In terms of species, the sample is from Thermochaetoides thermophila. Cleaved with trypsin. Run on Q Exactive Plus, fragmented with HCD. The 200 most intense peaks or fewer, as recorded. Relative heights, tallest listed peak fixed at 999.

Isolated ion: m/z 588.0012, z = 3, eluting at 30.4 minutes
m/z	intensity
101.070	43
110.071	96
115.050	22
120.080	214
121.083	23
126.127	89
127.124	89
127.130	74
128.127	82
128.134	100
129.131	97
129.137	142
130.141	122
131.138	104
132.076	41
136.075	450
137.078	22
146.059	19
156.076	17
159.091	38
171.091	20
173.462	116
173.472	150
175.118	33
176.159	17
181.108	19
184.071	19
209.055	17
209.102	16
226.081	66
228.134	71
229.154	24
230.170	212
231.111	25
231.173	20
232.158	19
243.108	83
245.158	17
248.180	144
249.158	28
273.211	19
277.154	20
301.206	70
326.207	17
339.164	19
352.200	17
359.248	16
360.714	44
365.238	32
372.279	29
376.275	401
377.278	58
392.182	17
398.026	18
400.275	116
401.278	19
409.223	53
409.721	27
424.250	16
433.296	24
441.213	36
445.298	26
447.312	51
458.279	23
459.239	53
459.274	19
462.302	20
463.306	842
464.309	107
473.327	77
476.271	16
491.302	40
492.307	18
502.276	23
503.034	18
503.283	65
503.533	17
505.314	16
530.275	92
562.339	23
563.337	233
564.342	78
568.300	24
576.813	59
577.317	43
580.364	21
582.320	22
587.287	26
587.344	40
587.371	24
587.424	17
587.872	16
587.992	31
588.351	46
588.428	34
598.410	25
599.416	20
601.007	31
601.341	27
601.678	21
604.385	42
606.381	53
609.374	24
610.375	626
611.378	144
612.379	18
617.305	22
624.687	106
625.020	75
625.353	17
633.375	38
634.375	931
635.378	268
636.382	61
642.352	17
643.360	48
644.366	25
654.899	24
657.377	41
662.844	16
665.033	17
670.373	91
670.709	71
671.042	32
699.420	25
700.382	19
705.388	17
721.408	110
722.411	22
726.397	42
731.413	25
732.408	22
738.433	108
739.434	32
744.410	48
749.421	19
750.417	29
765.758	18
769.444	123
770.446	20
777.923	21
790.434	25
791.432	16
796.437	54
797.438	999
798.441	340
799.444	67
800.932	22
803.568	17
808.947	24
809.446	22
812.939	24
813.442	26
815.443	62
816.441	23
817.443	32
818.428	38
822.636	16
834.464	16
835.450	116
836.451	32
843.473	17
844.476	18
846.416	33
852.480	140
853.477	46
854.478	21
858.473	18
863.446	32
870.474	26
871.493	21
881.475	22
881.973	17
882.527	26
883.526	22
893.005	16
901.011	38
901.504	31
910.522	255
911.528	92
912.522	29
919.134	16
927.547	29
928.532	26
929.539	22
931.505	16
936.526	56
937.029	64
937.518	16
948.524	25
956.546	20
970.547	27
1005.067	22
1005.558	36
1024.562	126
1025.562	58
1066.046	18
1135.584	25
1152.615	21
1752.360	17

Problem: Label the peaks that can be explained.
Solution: 101.070 immonium Q, 120.080 immonium F, 121.083 immonium F M+1, 126.127 reporter, 127.124 reporter, 127.130 reporter, 128.127 reporter, 128.134 reporter, 129.131 reporter, 129.137 reporter, 130.141 reporter, 131.138 reporter, 136.075 immonium Y, 137.078 immonium Y M+1, 228.134 int. LN, 230.170 cleaved tag, 231.173 cleaved tag M+1, 232.158 y2²⁺, 243.108 int. NQ, 249.158 int. YL-CO, 273.211 a1, 277.154 int. YL, 301.206 b1, 359.248 y1-NH3, 360.714 y4-H2O²⁺, 372.279 a2, 376.275 y1, 377.278 y1 M+1, 400.275 b2, 401.278 b2 M+1, 445.298 y2-H2O, 463.306 y2, 464.309 y2 M+1, 563.337 b3, 564.342 b3 M+1, 582.320 precursor-NH3³⁺, 606.381 a4, 610.375 y3, 611.378 y3 M+1, 612.379 y3 M+2, 634.375 b4, 635.378 b4 M+1, 636.382 b4 M+2, 721.408 y4-NH3, 722.411 y4-NH3 M+1, 738.433 y4, 739.434 y4 M+1, 769.444 a5, 770.446 a5 M+1, 797.438 b5, 798.441 b5 M+1, 799.444 b5 M+2, 834.464 y5-H2O, 835.450 y5-NH3, 836.451 y5-NH3 M+1, 852.480 y5, 853.477 y5 M+1, 854.478 y5 M+2, 882.527 a6, 883.526 a6 M+1, 910.522 b6, 911.528 b6 M+1, 948.524 y6-NH3, 1024.562 b7, 1025.562 b7 M+1, 1152.615 b8

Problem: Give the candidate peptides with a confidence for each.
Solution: (+229.16)-AVYAYLNQFSK(+229.16)
Chance of being right: 0.99
Other candidates: none

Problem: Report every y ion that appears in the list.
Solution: y1, y2, y3, y4 and y5.

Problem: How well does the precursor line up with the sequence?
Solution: Referenced to the computed m/z of 588.0028, the error is -2.8 ppm.